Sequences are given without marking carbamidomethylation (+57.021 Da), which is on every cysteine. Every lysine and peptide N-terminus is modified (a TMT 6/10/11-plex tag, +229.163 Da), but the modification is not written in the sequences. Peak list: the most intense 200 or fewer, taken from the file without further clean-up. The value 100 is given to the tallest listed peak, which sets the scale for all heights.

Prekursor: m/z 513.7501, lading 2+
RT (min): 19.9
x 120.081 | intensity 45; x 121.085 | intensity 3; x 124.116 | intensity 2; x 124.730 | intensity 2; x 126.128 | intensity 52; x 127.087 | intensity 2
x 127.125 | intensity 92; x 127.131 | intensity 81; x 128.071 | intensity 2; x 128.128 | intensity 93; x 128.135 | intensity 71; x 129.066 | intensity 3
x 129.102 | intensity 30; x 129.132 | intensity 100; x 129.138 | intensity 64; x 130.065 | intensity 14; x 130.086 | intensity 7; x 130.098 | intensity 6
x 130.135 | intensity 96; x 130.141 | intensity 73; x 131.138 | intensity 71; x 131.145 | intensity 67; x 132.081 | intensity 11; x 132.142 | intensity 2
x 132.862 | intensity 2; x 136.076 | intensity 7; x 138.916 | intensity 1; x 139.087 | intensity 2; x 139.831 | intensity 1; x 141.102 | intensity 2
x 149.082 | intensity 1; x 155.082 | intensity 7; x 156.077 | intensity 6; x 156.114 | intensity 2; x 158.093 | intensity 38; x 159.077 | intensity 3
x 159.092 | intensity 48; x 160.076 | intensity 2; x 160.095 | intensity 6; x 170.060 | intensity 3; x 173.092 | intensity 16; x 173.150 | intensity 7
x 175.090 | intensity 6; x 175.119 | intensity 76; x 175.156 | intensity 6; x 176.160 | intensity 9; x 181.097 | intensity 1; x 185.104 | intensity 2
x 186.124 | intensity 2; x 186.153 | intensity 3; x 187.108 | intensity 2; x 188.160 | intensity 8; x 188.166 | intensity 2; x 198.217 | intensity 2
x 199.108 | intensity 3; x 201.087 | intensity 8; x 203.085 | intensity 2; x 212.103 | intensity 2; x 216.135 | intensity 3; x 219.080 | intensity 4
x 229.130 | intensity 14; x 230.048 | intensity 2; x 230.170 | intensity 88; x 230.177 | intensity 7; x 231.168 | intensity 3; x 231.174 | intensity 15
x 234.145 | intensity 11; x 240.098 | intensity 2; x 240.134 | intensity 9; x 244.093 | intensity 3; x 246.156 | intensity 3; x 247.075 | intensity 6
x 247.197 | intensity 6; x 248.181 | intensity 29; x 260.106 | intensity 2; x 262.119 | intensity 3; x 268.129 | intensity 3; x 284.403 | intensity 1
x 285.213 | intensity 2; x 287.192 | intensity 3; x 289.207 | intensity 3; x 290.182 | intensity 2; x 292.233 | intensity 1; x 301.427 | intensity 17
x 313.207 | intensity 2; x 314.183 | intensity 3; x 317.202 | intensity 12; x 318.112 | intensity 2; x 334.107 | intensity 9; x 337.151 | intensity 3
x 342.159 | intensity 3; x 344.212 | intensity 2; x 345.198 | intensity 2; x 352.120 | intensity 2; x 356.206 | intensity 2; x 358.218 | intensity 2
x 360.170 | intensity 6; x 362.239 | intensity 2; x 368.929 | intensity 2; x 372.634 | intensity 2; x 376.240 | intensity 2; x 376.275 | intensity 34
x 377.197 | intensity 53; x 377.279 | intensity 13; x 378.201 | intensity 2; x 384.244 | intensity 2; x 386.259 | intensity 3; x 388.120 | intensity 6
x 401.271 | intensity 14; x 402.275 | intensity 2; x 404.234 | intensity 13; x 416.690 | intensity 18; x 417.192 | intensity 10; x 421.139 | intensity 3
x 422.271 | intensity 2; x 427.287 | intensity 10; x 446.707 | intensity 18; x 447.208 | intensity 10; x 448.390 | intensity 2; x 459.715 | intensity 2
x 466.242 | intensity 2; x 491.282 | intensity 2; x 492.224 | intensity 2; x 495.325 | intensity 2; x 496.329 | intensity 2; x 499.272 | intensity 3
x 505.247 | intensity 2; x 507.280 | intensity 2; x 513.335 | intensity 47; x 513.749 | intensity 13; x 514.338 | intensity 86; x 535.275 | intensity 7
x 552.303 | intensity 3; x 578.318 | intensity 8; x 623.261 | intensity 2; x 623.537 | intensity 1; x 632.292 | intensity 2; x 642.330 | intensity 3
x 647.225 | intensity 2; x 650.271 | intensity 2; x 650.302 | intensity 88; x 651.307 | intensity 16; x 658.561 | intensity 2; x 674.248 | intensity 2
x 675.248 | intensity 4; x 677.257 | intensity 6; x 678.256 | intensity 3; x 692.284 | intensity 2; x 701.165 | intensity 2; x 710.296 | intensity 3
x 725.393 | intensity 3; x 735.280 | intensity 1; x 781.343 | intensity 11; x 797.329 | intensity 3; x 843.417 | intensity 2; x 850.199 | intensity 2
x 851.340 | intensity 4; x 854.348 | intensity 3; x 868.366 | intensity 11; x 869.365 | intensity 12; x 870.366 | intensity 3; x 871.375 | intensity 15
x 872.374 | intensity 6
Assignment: SSMDMAR
ID confidence: 98%
Also possible: nothing close
Chemical formula: C37[13C]4H72N11[15N]O14S2; Monoisotopic mass: 1025.4837 Da; Error: +1.9 ppm; Matched intensity: 62%; Bond coverage: 6 of 6; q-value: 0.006; Source protein: Ras/Rap GTPase-activating protein SynGAP (Syngap1, F6SEU4); Protein positions: 779-785; Organism: Mus musculus; Peptide ends: one end was not made by the enzyme; Residues the ladder does not order: none
Peak identities: y1 at 175.119, y2 at 246.156, y3 at 377.197, y4 at 492.224, y5 at 623.261, y6 at 710.296, b1 at 317.202, b2 at 404.234, b3 at 535.275, b4 at 650.302, b5 at 781.343, y1-NH3 at 158.093, y2-NH3 at 229.130, y3-NH3 at 360.170, y6-H2O at 692.284, b4-H2O at 632.292, a1 at 289.207, a2 at 376.240, a3 at 507.280, p 2+ at 513.749, internal-DMA at 318.112, internal-SMD at 334.107, tag ion at 230.170, tag reporter at 126.128, tag reporter at 127.125, tag reporter at 127.131, tag reporter at 128.128, tag reporter at 128.135, tag reporter at 129.132, tag reporter at 129.138, tag reporter at 130.135, tag reporter at 130.141, tag reporter at 131.138, tag reporter at 131.145, tag reporter isotope at 132.142, tag ion isotope at 231.174, y3 isotope at 378.201, b4 isotope at 651.307

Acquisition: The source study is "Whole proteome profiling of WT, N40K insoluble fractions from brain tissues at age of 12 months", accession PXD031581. The sample was prepared from Mus musculus. The sample: run type: fraction series; material: hippocampus; time: 12 months of age; extract: RIPA-insoluble fraction (8 M urea, 2% SDS); tmt mix: wild type and N40K transgenic; fraction: 30. Digestion protease: trypsin. MS instrument: Q Exactive HF | fragmentation: HCD.